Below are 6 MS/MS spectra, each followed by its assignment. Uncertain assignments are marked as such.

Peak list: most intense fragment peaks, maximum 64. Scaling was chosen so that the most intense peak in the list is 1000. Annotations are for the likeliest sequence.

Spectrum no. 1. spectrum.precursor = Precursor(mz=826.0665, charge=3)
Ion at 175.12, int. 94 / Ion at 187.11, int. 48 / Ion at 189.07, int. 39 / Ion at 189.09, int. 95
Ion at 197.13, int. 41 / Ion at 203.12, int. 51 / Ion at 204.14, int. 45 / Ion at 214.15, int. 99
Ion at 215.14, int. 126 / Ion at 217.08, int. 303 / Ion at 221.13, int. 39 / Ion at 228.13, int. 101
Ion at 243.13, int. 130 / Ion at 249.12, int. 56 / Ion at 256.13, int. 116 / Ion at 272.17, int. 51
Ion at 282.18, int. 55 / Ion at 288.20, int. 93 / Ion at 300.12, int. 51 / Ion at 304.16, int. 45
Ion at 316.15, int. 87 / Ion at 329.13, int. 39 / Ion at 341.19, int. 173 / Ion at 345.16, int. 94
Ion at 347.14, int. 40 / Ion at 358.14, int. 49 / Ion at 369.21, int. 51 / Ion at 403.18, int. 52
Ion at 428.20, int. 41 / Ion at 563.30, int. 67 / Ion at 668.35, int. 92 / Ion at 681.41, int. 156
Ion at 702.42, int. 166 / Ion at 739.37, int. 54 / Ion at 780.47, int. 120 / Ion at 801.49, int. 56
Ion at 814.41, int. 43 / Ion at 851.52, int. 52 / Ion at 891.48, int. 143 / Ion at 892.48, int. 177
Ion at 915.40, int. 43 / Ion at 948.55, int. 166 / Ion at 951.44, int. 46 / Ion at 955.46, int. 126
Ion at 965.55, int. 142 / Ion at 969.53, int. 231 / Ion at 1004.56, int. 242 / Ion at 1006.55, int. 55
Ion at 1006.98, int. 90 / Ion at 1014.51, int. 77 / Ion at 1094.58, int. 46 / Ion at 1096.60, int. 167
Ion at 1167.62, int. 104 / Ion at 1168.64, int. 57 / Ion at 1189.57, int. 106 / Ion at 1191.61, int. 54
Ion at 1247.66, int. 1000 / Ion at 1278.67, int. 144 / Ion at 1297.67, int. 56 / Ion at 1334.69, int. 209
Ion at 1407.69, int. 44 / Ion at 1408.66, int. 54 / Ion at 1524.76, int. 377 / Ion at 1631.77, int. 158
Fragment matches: {"204.14": "y2+", "341.19": "y3+", "681.41": "y6+", "780.47": "y7+", "851.52": "y8+", "965.55": "y9+", "1096.60": "y10+", "1167.62": "y11+", "1524.76": "y14+", "189.07": "b2+", "347.14": "b4+", "187.11": "y2-NH3+", "1278.67": "y12-H2O+", "1006.98": "y18-NH3++", "329.13": "b4-H2O+", "428.20": "b5-H2O+", "358.14": "int. PME"}
Likeliest peptide: GMGTVQFETPMEAMNAVNLLHGK with an M+1 precursor, probability 0.99
Matched intensity: 25%

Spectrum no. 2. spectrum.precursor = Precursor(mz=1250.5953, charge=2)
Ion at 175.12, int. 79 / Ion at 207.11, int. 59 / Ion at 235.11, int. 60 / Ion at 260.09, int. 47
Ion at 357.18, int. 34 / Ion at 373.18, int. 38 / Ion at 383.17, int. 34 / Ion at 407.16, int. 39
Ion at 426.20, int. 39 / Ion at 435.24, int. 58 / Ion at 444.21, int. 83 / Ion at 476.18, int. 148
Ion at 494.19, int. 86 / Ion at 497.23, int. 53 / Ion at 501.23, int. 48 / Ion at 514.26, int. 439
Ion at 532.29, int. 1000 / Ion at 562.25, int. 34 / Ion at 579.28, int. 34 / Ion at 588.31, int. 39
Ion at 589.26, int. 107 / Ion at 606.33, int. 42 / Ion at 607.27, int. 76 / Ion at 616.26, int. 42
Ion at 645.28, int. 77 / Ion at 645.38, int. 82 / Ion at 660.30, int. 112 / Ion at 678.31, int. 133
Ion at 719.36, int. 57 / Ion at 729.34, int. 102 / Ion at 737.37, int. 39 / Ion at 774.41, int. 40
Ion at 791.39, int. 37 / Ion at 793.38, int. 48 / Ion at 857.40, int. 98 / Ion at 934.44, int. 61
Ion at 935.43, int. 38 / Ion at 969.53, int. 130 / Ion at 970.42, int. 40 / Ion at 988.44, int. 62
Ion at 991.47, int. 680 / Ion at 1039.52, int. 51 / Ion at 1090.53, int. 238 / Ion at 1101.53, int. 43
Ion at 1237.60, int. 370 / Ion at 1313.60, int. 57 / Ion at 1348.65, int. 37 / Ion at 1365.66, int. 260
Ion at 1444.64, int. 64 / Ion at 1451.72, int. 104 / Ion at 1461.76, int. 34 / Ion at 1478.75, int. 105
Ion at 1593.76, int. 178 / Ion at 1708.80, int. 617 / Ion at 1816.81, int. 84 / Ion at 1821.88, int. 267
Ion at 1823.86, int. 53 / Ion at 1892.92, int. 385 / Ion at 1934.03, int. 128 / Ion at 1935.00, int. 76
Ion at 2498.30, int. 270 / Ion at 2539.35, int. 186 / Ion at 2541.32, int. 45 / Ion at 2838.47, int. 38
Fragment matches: {"175.12": "y1+", "435.24": "y3+", "532.29": "y4+", "645.38": "y5+", "774.41": "y6+", "934.44": "y7+", "991.47": "y8+", "1090.53": "y9+", "1237.60": "y10+", "1365.66": "y11+", "1478.75": "y12+", "1593.76": "y13+", "1708.80": "y14+", "1821.88": "y15+", "1892.92": "y16+", "235.11": "b2+", "494.19": "b5+", "607.27": "b6+", "678.31": "b7+", "791.39": "b8+", "1348.65": "y11-NH3+", "476.18": "b5-H2O+", "589.26": "b6-H2O+", "660.30": "b7-H2O+", "207.11": "a2+", "579.28": "a6+", "260.09": "int. SGD", "357.18": "int. DLQ", "407.16": "int. FSGD"}
Likeliest peptide: SFSGDIAIDDLQFVGC[Carbamidomethyl]ELPPYR with an M+1 precursor, probability 0.99
Matched intensity: 66%

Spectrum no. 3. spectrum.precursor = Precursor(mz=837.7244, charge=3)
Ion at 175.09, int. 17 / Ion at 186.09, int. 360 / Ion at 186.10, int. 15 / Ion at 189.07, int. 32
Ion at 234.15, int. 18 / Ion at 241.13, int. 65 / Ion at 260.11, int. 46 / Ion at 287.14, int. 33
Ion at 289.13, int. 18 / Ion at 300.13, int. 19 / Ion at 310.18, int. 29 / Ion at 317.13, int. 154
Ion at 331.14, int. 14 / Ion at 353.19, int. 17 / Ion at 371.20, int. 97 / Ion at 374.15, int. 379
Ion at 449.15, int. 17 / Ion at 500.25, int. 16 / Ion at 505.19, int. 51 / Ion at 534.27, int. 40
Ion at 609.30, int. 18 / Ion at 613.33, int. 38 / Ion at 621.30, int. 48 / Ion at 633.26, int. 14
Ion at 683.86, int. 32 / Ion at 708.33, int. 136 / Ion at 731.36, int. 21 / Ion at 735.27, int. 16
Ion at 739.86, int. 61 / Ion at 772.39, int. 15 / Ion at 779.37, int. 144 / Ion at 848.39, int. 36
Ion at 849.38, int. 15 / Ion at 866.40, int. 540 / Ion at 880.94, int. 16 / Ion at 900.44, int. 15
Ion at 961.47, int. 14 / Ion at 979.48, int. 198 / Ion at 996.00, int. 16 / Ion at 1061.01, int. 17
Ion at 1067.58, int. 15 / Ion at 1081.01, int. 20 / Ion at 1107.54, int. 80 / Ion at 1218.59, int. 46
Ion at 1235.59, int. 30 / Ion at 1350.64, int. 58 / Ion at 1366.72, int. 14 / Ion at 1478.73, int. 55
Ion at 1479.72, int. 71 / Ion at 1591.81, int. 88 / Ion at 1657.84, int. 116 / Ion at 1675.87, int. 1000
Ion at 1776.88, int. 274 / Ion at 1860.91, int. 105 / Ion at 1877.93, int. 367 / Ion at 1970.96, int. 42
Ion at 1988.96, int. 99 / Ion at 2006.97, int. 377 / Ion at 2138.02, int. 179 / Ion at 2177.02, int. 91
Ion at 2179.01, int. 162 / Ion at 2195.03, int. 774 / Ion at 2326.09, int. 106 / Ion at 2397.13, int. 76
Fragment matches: {"234.15": "y2+", "371.20": "y3+", "186.10": "y3++", "534.27": "y4+", "621.30": "y5+", "708.33": "y6+", "779.37": "y7+", "866.40": "y8+", "979.48": "y9+", "1107.54": "y10+", "1235.59": "y11+", "1350.64": "y12+", "1478.73": "y13+", "739.86": "y13++", "1591.81": "y14+", "1776.88": "y16+", "1877.93": "y17+", "2006.97": "y18+", "2138.02": "y19+", "2195.03": "y20+", "2326.09": "y21+", "2397.13": "y22+", "186.09": "b2+", "317.13": "b3+", "374.15": "b4+", "505.19": "b5+", "735.27": "b7+", "353.19": "y3-H2O+", "848.39": "y8-H2O+", "849.38": "y8-NH3+", "961.47": "y9-H2O+", "1218.59": "y11-NH3+", "609.30": "y11-H2O++", "731.36": "y13-NH3++", "1860.91": "y17-NH3+", "1988.96": "y18-H2O+", "1061.01": "y19-NH3++", "2177.02": "y20-H2O+", "289.13": "a3+", "189.07": "int. MG", "260.11": "int. AMG", "287.14": "int. TGQ", "449.15": "int. MGME", "500.25": "int. KDQQ"}
Likeliest peptide: [Carbamyl]-AAMGMETGQIKDQQISASSYHSK, probability 0.90
Matched intensity: 76%

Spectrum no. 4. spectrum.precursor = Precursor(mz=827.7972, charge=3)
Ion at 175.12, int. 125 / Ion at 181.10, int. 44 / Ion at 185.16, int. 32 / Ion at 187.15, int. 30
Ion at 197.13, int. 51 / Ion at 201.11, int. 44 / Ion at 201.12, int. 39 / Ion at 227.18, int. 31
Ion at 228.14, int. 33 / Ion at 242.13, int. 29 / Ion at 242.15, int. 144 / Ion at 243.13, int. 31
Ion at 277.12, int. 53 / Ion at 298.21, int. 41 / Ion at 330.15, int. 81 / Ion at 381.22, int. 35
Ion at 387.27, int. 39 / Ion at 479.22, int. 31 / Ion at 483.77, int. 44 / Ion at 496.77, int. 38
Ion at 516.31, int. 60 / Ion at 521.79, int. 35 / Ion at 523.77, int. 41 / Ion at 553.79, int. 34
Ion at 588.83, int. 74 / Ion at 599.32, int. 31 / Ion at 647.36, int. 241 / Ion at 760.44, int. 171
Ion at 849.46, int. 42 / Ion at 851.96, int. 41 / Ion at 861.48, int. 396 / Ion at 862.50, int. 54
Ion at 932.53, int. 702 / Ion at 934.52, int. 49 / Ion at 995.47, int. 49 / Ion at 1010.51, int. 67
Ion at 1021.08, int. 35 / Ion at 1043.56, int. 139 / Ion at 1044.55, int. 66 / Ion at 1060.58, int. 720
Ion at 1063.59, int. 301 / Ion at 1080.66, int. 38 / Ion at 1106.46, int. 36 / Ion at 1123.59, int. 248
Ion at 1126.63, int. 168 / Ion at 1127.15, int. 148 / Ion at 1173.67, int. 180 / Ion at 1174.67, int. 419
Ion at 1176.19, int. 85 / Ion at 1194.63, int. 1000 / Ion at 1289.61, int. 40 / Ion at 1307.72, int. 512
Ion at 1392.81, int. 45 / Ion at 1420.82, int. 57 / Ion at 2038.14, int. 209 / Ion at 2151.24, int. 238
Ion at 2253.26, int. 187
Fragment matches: {"175.12": "y1+", "387.27": "y3+", "516.31": "y4+", "647.36": "y5+", "760.44": "y6+", "861.48": "y7+", "932.53": "y8+", "1060.58": "y9+", "1173.67": "y10+", "2038.14": "y18+", "2151.24": "y19+", "1126.63": "y20++", "330.15": "b3+", "1010.51": "b9+", "1123.59": "b10+", "1194.63": "b11+", "1307.72": "b12+", "1420.82": "b13+", "1043.56": "y9-NH3+", "521.79": "y9-H2O++", "553.79": "b10-NH3++", "851.96": "b16-H2O++", "201.11": "a2+", "1392.81": "a13+", "227.18": "int. II", "242.15": "int. QL", "298.21": "int. LAI", "1174.67": "y10+ iso1"}
Likeliest peptide: MPTLADRPQLAIIQATIMEVLR with an M+1 precursor, probability 0.99
Matched intensity: 78%

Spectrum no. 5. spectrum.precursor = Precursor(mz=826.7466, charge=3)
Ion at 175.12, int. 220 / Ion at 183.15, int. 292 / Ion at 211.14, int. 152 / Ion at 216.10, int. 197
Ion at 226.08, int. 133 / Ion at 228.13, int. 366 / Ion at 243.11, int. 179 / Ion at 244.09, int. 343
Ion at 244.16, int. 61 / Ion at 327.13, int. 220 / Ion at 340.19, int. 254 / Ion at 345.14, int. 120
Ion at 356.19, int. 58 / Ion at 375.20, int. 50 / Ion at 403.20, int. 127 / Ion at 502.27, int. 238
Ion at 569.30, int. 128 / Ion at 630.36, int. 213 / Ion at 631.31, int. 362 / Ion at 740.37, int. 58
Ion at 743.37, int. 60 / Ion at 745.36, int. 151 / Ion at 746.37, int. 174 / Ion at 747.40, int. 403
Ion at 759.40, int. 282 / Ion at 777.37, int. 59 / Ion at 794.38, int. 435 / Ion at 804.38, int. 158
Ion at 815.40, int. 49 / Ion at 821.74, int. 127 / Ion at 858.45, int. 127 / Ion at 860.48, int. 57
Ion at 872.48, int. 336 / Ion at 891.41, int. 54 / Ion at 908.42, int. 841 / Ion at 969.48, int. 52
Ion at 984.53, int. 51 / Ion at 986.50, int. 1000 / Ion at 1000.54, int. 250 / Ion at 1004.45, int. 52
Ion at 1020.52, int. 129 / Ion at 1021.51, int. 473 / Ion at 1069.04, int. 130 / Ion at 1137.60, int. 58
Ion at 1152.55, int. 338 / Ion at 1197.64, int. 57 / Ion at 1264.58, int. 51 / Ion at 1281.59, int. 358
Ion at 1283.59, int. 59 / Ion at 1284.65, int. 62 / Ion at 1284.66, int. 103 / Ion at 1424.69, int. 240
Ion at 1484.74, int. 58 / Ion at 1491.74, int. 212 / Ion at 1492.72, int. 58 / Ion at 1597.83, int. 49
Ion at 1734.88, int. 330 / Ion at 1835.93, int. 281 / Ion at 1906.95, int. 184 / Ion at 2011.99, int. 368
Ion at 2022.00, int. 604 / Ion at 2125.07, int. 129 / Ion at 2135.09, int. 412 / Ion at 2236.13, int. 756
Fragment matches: {"175.12": "y1+", "403.20": "y3+", "502.27": "y4+", "631.31": "y5+", "794.38": "y6+", "908.42": "y7+", "1021.51": "y8+", "1152.55": "y9+", "1281.59": "y10+", "746.37": "y12++", "745.36": "b7+", "858.45": "b8+", "986.50": "b9+", "969.48": "b9-NH3+", "340.19": "int. PIE"}
Likeliest peptide: KANITC[Carbamidomethyl]GLQPIEMLNYEVNNR with an M+1 precursor, probability 0.99
Matched intensity: 37%

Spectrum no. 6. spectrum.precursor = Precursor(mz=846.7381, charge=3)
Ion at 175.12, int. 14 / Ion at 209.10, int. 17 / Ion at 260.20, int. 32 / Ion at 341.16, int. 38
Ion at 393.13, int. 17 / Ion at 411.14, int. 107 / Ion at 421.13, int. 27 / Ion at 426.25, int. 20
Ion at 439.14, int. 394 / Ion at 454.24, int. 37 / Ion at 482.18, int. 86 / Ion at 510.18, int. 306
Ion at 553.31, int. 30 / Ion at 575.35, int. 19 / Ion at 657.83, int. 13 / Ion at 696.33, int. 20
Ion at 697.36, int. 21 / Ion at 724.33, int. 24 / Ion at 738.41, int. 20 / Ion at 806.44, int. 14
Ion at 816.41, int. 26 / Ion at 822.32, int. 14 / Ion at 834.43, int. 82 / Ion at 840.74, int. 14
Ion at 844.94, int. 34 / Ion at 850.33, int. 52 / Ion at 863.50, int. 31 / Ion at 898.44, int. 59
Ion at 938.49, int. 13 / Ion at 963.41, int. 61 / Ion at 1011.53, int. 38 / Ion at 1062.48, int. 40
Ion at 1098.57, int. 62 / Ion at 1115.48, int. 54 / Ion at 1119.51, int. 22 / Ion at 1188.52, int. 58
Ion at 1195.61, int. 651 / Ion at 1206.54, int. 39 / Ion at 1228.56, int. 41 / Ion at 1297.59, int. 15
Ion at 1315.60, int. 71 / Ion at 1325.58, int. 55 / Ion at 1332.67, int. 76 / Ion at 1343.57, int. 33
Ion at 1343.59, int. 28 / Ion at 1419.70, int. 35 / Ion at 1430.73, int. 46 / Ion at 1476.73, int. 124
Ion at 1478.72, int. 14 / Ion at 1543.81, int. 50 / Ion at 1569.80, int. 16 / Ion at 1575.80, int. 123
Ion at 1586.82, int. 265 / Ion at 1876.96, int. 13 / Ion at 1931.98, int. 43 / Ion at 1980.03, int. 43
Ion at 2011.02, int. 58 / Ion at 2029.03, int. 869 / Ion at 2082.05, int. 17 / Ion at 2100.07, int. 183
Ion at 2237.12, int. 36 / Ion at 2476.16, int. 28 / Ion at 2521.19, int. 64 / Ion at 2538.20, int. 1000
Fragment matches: {"175.12": "y1+", "575.35": "y5+", "738.41": "y6+", "898.44": "y7+", "1011.53": "y8+", "1098.57": "y9+", "1195.61": "y10+", "1332.67": "y11+", "1419.70": "y12+", "1476.73": "y13+", "1575.80": "y14+", "844.94": "y15++", "1931.98": "y17+", "2029.03": "y18+", "2100.07": "y19+", "2237.12": "y20+", "439.14": "b4+", "510.18": "b5+", "850.33": "b8+", "963.41": "b9+", "1062.48": "b10+", "1119.51": "b11+", "1206.54": "b12+", "1343.59": "b13+", "657.83": "y11-H2O++", "2011.02": "y18-H2O+", "2082.05": "y19-H2O+", "421.13": "b4-H2O+", "1188.52": "b12-H2O+", "1325.58": "b13-H2O+", "411.14": "a4+", "482.18": "a5+", "1315.60": "a13+", "840.74": "precursor-H2O+++", "2538.20": "precursor+", "209.10": "int. HA", "341.16": "int. PGW", "454.24": "int. PGWI", "553.31": "int. PGWIV"}
Likeliest peptide: C[Pyro-carbamidomethyl]GTHAPGWIVGSHPSLC[Carbamidomethyl]YSLVTR, probability 0.70

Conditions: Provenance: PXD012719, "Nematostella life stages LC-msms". Sample: Nematostella vectensis. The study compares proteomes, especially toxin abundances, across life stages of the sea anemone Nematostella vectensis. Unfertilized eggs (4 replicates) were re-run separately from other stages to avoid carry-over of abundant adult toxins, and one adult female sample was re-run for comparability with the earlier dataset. Eggs dejellied with cysteine; lysis in 8 M urea/ammonium bicarbonate, DTT/iodoacetamide, trypsin digestion, C18 StageTip desalting; nanoUHPLC 180-min gradient on 50 cm PepMap C18, Q Exactive Plus, data-dependent top-15 HCD. Proteolytic enzyme: trypsin. Multiply charged fragments may be listed at their singly charged m/z, since the data were charge-deconvoluted.